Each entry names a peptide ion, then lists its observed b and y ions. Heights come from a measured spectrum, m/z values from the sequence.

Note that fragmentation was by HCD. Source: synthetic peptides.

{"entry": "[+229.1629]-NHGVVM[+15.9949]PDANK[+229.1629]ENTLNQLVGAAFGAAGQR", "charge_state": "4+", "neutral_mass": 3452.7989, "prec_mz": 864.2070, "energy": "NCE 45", "mz": [175.119, 241.140, 269.650, 303.178, 319.185, 344.213, 360.199, 368.719, 431.236, 442.237, 481.272, 502.273, 538.294, 548.276, 559.295, 637.362, 661.344, 706.363, 736.430, 777.400, 787.426, 848.437, 869.464, 883.466, 883.967, 905.459, 908.969, 940.988, 980.518, 1004.527, 1037.538, 1095.545, 1117.611, 1359.713], "intensity": [330, 360, 999, 30, 749, 320, 80, 420, 100, 240, 290, 90, 689, 40, 340, 629, 10, 260, 410, 200, 70, 120, 30, 120, 20, 649, 60, 20, 20, 320, 10, 20, 70, 20], "ion": ["y1", "b2++", "b3++", "y2", "b4++", "b1", "y3", "b5++", "y4", "b6++", "b2", "y5", "b3", "b8++", "y6", "b4", "b14+++", "y7", "b5", "y8", "y16++", "y9", "b20+++", "b6", "b12++", "y10", "y18++", "b13++", "b7", "y11", "y28+++", "b8", "y12", "y14"]}

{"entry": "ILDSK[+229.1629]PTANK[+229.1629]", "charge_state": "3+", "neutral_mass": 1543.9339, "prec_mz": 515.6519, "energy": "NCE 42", "mz": [227.175, 342.202, 376.276, 380.232, 490.319, 558.861, 561.356, 602.377, 659.890, 662.403, 716.432, 759.456, 786.492], "intensity": [220, 40, 579, 120, 529, 110, 649, 290, 430, 460, 170, 999, 60], "ion": ["b2", "b3", "y1", "y5++", "y2", "y6++", "y3", "y7++", "y8++", "y4", "y9++", "y5", "b5"]}

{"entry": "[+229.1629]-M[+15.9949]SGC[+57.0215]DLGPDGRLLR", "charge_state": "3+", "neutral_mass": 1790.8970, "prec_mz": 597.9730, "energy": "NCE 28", "mz": [175.119, 307.708, 377.206, 401.287, 413.748, 442.259, 464.238, 498.801, 521.259, 556.315, 614.410, 664.841, 708.357, 796.317, 909.401, 1178.502], "intensity": [150, 549, 20, 20, 20, 40, 10, 999, 10, 10, 20, 50, 30, 170, 10, 20], "ion": ["y1", "y5++", "b1", "y3", "y7++", "y8++", "b2", "y9++", "b3", "y10++", "y5", "y12++", "y13++", "b5", "b6", "b9"]}

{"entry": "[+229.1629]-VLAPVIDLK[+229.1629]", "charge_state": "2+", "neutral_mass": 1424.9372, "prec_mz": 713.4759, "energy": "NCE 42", "mz": [329.239, 376.276, 442.323, 489.360, 513.360, 604.387, 610.413, 709.481, 717.471, 816.539, 822.565, 913.592, 937.592, 984.629, 1097.713], "intensity": [999, 340, 739, 529, 440, 140, 30, 70, 100, 20, 20, 200, 60, 60, 40], "ion": ["b1", "y1", "b2", "y2", "b3", "y3", "b4", "b5", "y4", "y5", "b6", "y6", "b7", "y7", "y8"]}

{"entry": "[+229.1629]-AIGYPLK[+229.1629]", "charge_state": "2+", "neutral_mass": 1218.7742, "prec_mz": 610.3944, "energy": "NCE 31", "mz": [301.207, 376.276, 414.291, 471.313, 489.360, 586.413, 634.376, 731.429, 749.476, 806.497, 844.513, 919.581], "intensity": [430, 260, 380, 260, 30, 999, 629, 30, 120, 460, 100, 290], "ion": ["b1", "y1", "b2", "b3", "y2", "y3", "b4", "b5", "y4", "y5", "b6", "y6"]}

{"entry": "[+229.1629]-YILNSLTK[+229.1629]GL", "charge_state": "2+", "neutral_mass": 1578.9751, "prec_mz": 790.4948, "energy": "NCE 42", "mz": [393.234, 506.318, 546.381, 619.402, 647.429, 696.437, 724.948, 733.445, 760.513, 820.477, 847.545, 933.561, 961.588, 1034.608, 1074.672, 1187.756], "intensity": [999, 509, 200, 220, 210, 30, 20, 210, 70, 160, 110, 70, 130, 50, 90, 40], "ion": ["b1", "b2", "y3", "b3", "y4", "b8++", "b9++", "b4", "y5", "b5", "y6", "b6", "y7", "b7", "y8", "y9"]}

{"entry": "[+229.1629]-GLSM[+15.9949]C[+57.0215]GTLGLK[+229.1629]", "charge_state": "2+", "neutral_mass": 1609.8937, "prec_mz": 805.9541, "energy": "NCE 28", "mz": [287.192, 376.276, 400.276, 487.308, 489.360, 546.381, 606.320, 634.343, 659.465, 794.374, 817.534, 851.395, 952.443, 977.565, 1065.527, 1122.548, 1124.600, 1211.633, 1235.633, 1324.717], "intensity": [220, 999, 539, 290, 200, 699, 30, 150, 290, 110, 370, 50, 100, 230, 190, 90, 50, 160, 270, 40], "ion": ["b1", "y1", "b2", "b3", "y2", "y3", "y9++", "b4", "y4", "b5", "y6", "b6", "b7", "y7", "b8", "b9", "y8", "y9", "b10", "y10"]}

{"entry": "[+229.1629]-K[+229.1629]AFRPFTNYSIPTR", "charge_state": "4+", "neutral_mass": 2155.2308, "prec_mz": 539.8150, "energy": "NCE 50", "mz": [175.119, 187.113, 276.167, 294.218, 321.216, 329.736, 353.567, 373.219, 402.590, 403.270, 436.273, 474.287, 481.321, 486.303, 529.847, 573.336, 587.428, 603.382, 653.905, 658.465, 710.927, 736.399, 749.894, 805.534, 850.442, 951.489, 1098.558, 1195.611], "intensity": [999, 50, 140, 100, 20, 260, 10, 579, 10, 240, 40, 70, 30, 130, 20, 250, 90, 30, 40, 40, 190, 90, 20, 60, 50, 50, 20, 80], "ion": ["y1", "y3++", "y2", "b1++", "b4+++", "b2++", "b5+++", "y3", "b6+++", "b3++", "b7+++", "b8+++", "b4++", "y4", "b5++", "y5", "b1", "b6++", "b7++", "b2", "b8++", "y6", "y12++", "b3", "y7", "y8", "y9", "y10"]}

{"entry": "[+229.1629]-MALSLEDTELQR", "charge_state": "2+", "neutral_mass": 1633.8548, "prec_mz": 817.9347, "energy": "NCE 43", "mz": [175.119, 303.178, 361.211, 416.262, 432.248, 545.332, 632.364, 646.352, 745.448, 761.379, 874.491, 989.518, 1090.537, 1219.608, 1274.659, 1460.750], "intensity": [999, 110, 989, 500, 949, 529, 639, 769, 330, 150, 170, 370, 170, 110, 190, 90], "ion": ["y1", "y2", "b1", "y3", "b2", "b3", "b4", "y5", "b5", "y6", "b6", "b7", "y9", "b9", "y11", "b11"]}

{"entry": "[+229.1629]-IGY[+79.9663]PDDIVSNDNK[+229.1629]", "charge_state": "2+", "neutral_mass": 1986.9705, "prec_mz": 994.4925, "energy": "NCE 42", "mz": [343.254, 376.276, 400.276, 490.319, 605.346, 643.305, 719.389, 806.421, 855.385, 905.489, 970.412, 1018.573, 1083.496, 1133.600, 1345.680], "intensity": [859, 699, 969, 999, 200, 609, 150, 420, 260, 150, 609, 140, 90, 90, 140], "ion": ["b1", "y1", "b2", "y2", "y3", "b3", "y4", "y5", "b5", "y6", "b6", "y7", "b7", "y8", "y10"]}

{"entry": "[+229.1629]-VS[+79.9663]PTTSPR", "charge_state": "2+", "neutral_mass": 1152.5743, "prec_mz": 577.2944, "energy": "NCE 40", "mz": [175.119, 272.172, 329.239, 359.204, 460.251, 496.237, 561.299, 658.352], "intensity": [350, 370, 420, 230, 120, 150, 30, 999], "ion": ["y1", "y2", "b1", "y3", "y4", "b2", "y5", "y6"]}